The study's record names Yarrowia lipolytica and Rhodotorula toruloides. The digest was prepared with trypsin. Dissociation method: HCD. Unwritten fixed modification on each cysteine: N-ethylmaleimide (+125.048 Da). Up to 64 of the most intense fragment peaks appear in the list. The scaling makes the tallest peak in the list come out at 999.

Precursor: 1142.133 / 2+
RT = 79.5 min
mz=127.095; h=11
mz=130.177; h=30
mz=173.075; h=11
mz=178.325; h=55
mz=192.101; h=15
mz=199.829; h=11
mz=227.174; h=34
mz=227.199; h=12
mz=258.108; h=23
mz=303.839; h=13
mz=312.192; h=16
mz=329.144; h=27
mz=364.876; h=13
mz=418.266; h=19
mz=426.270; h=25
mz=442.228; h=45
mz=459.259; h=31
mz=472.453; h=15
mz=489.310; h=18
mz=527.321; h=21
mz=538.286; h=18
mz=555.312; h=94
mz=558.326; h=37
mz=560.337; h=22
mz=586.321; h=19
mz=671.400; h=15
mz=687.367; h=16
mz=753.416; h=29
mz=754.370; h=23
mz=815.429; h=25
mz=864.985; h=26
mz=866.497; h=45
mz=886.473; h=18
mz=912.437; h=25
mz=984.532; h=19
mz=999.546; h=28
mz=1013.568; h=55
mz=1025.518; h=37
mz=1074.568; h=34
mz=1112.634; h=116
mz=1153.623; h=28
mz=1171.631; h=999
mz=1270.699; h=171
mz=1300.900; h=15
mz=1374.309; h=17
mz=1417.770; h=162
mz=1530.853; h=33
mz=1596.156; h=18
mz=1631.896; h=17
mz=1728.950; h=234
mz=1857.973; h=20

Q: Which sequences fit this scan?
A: LLAQEPTLFVPPSSTAAAASAIK (almost certain)

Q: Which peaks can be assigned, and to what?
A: {"418.266": "y4", "489.310": "y5", "560.337": "y6", "1074.568": "y12", "1171.631": "y13", "586.321": "y13++", "1270.699": "y14", "1417.770": "y15", "1530.853": "y16", "1631.896": "y17", "1728.950": "y18", "864.985": "y18++", "1857.973": "y19", "227.174": "b2", "426.270": "b4", "555.312": "b5", "753.416": "b7", "866.497": "b8", "1013.568": "b9", "1112.634": "b10", "1153.623": "y13-H2O", "984.532": "y20-H2O++", "538.286": "b5-NH3", "527.321": "a5", "258.108": "int QE", "312.192": "int PTL", "329.144": "int AQE", "442.228": "int LAQE", "459.259": "int PTLF", "558.326": "int PTLFV"}

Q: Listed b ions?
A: b2, b4, b5, b7, b8, b9 and b10.

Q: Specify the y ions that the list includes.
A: y4, y5, y6, y12, y13, y14, y15, y16, y17, y18 and y19.